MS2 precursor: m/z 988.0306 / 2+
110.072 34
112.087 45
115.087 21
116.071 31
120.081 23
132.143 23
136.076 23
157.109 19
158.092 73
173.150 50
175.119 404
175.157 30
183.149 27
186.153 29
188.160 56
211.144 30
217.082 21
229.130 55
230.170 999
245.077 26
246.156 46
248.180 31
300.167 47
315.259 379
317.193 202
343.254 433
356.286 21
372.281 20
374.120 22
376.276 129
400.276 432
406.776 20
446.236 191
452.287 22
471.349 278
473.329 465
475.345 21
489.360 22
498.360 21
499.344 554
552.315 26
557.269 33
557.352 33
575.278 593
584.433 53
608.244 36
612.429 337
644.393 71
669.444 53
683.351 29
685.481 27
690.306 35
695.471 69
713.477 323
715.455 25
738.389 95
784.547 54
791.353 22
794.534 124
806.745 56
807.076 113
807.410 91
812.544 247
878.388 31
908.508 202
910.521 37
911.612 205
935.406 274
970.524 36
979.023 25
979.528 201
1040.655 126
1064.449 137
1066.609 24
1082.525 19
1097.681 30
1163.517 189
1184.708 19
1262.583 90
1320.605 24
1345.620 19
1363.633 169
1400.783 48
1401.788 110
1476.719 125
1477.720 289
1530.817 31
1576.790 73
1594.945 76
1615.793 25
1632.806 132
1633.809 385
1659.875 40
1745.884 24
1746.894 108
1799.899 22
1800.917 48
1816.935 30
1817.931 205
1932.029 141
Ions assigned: 112.09: immonium R-NH3; 157.11: y1-H2O; 158.09: y1-NH3; 175.12: y1; 217.08: int. TD; 229.13: y2-NH3; 230.17: tag ion; 245.08: int. DE; 246.16: y2; 300.17: y3-NH3; 315.26: a1; 317.19: y3; 343.25: b1; 372.28: a2; 374.12: int. DEE; 400.28: b2; 446.24: y4; 471.35: a3; 499.34: b3; 557.27: y5-H2O; 575.28: y5; 584.43: a4; 612.43: b4; 685.48: a5; 690.31: y6; 695.47: b5-H2O; 713.48: b5; 784.55: a6; 791.35: y7; 794.53: b6-H2O; 812.54: b6; 878.39: y8; 911.61: b7; 935.41: y9; 979.02: p-H2O++; 1040.66: b8; 1064.45: y10; 1097.68: b9; 1163.52: y11; 1184.71: b10; 1262.58: y12; 1345.62: y13-H2O; 1363.63: y13; 1400.78: b12; 1476.72: y14; 1615.79: y16-NH3; 1632.81: y16
Candidate: (+229.16)-IGVLTVVEGSTDEEAAR - 99%
Mods: a TMT 6/10/11-plex tag on the N-terminus | Elemental formula: C81[13C]4H144N21[15N]O31 | Theoretical neutral mass: 1974.0472 Da | Mass error: -0.3 ppm | Intensity explained: 67% | Cleavages seen: 16 of 16 | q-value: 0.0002 | Source protein: Elongation factor Ts (tsf, P64054) | Location: 163-179 | Observed mass: 1974.047 Da

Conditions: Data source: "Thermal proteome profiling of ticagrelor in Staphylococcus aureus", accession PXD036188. Sampled organism(s): Staphylococcus aureus. Recorded for this sample: tmt mix: ticagrelor doses and temperatures (2D thermal proteome profiling). Protein digestion was performed with trypsin. Mass spectrometer used: Q Exactive.